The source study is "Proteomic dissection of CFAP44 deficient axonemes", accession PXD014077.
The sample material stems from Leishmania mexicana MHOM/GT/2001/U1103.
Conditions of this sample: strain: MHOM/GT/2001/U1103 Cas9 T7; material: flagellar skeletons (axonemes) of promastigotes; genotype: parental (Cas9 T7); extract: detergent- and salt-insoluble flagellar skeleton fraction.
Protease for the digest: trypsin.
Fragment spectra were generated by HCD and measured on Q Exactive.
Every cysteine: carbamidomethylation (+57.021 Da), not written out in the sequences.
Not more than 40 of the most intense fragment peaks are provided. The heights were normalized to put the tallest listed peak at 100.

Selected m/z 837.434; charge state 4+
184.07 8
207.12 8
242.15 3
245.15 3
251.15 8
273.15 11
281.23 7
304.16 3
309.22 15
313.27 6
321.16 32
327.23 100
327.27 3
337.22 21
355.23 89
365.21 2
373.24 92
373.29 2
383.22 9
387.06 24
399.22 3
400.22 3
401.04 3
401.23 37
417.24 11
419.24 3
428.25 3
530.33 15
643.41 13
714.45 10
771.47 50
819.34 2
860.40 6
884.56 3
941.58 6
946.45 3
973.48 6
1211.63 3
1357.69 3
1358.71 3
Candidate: KLADNCTGLQGFMVFHAVGGGTGSGLGALLLER (90%)
Bonds covered: 11 of 32
Observed mass: 3345.707 Da
Stretches of unproven order: K1-D4, N5-G8, Q10-S24, E32-R33
Ion assignments: 242.15: LGA internal; 304.16: y2; 400.22: y3-17; 417.24: y3; 428.25: b4; 530.33: y4; 643.41: y5; 714.45: y6; 771.47: y7; 860.40: b8; 884.56: y8; 941.58: y9; 973.48: b9